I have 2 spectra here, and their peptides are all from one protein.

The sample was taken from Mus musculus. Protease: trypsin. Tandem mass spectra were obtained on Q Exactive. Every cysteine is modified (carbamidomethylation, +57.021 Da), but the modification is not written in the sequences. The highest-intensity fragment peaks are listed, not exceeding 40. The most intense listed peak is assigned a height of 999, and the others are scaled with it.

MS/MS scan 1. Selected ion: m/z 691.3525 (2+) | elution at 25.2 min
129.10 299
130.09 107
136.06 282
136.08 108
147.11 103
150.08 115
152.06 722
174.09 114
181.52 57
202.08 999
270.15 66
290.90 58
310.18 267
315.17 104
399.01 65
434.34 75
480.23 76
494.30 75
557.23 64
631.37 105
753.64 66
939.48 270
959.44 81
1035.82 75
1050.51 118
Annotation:
y1 147.11
y2 310.18
y4 494.30
y5 631.37
y8 939.48
b2 202.08
b3 315.17
b9 959.44
b9^2+ 480.23
y1-H2O 129.10
y1-NH3 130.09
y9-NH3 1050.51
a2 174.09
Imm-Y 136.08
Peptide matches:
#1 SNIQGNHHALYK, 99%

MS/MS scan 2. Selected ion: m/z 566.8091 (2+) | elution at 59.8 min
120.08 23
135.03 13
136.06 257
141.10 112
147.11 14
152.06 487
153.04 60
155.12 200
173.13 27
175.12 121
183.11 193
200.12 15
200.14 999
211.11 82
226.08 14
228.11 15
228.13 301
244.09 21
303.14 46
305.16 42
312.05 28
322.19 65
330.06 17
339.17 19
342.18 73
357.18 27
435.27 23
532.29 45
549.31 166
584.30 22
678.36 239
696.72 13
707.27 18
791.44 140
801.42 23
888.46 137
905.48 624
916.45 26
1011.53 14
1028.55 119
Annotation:
y1 175.12
y2 322.19
y3 435.27
y4 549.31
y5 678.36
y6 791.44
y7 905.48
b2 228.13
b3 342.18
b5 584.30
y2-NH3 305.16
y4-NH3 532.29
y7-NH3 888.46
b2-NH3 211.11
a2 200.14
int. EN-H2O 226.08
int. EN 244.09
int. NIE-H2O 339.17
int. NIE 357.18
Imm-F 120.08
Peptide matches:
#1 NINIENLFR, 99%

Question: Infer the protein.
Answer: Protein S100-A8 (S100a8, P27005).

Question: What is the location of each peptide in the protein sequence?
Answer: SNIQGNHHALYK (20-31), NINIENLFR (48-56).

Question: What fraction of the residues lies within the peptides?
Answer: Residues covered: 21; residues in the protein: 89; coverage: 24%.